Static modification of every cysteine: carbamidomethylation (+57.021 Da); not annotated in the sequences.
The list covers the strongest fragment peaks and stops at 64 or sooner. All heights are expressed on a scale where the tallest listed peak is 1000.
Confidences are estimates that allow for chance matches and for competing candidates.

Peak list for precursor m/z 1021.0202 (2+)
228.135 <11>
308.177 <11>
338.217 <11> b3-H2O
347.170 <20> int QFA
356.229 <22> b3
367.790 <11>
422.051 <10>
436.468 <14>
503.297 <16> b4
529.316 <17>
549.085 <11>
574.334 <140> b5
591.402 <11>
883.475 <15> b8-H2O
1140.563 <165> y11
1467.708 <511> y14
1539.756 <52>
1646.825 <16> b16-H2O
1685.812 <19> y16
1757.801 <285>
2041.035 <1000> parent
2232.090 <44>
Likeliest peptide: KVQFAPETPGPQPSAETTR 60%

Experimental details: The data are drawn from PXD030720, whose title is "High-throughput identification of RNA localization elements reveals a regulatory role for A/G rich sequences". Taxon: Mus musculus. Recorded for this sample: material: RNA pull-down eluate from differentiated neuronal cell lysate; extract: desthiobiotinylated RNA affinity purification. Protein digestion was performed with trypsin. Measurements were performed with Q Exactive HF as the instrument. Processing: isotope clusters collapsed and converted to charge 1; other peaks left as measured.